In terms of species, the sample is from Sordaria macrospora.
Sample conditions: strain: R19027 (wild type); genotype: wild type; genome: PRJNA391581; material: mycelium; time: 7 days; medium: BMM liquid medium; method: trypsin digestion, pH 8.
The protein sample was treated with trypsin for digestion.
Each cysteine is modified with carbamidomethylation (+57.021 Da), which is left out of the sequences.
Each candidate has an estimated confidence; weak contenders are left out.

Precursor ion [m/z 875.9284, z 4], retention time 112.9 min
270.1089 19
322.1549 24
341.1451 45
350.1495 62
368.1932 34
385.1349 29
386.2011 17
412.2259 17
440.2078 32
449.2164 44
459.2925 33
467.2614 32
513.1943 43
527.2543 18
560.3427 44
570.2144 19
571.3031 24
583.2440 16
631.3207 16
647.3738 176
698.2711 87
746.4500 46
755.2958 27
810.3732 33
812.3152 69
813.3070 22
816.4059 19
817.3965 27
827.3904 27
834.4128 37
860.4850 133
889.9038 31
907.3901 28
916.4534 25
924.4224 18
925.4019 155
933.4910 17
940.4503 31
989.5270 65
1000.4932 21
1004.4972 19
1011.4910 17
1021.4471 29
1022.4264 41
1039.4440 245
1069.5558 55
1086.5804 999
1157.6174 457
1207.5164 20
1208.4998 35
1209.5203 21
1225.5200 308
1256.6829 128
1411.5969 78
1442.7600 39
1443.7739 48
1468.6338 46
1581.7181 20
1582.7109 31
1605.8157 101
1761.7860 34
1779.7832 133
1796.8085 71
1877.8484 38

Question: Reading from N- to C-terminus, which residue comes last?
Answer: K, lysine.

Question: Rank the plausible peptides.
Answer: DPGDQGQGGINWWGLNTVYWVAPENVSTAQLK (prob. 0.99)

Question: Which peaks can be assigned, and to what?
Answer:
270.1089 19 b3
322.1549 24 int. YW-28
341.1451 45 int. PEN
350.1495 62 int. YW
368.1932 34 none
385.1349 29 b4
386.2011 17 int. GLNT
412.2259 17 none
440.2078 32 none
449.2164 44 int. VYW
459.2925 33 y4
467.2614 32 none
513.1943 43 b5
527.2543 18 none
560.3427 44 y5
570.2144 19 b6
571.3031 24 none
583.2440 16 int. PGDQGQ
631.3207 16 none
647.3738 176 y6
698.2711 87 b7
746.4500 46 y7
755.2958 27 b8
810.3732 33 none
812.3152 69 b9
813.3070 22 none
816.4059 19 none
817.3965 27 none
827.3904 27 none
834.4128 37 none
860.4850 133 y8
889.9038 31 none
907.3901 28 b10-18
916.4534 25 none
924.4224 18 none
925.4019 155 b10
933.4910 17 none
940.4503 31 none
989.5270 65 y9
1000.4932 21 none
1004.4972 19 none
1011.4910 17 none
1021.4471 29 b11-18
1022.4264 41 b11-17
1039.4440 245 b11
1069.5558 55 y10-17
1086.5804 999 y10
1157.6174 457 y11
1207.5164 20 b12-18
1208.4998 35 b12-17
1209.5203 21 none
1225.5200 308 b12
1256.6829 128 y12
1411.5969 78 b13
1442.7600 39 y13
1443.7739 48 y13 iso1
1468.6338 46 b14
1581.7181 20 b15
1582.7109 31 b15 iso1
1605.8157 101 y14
1761.7860 34 none
1779.7832 133 b17-17
1796.8085 71 b17
1877.8484 38 b18-18

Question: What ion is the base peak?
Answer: mz=1086.5804; ion=y10; description=the last 10 residues (PENVSTAQLK), charge 1+

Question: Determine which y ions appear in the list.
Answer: y4, y5, y6, y7, y8, y9, y10, y11, y12, y13 and y14.

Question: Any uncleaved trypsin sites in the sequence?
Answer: None.

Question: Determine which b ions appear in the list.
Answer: b3, b4, b5, b6, b7, b8, b9, b10, b11, b12, b13, b14, b15 and b17.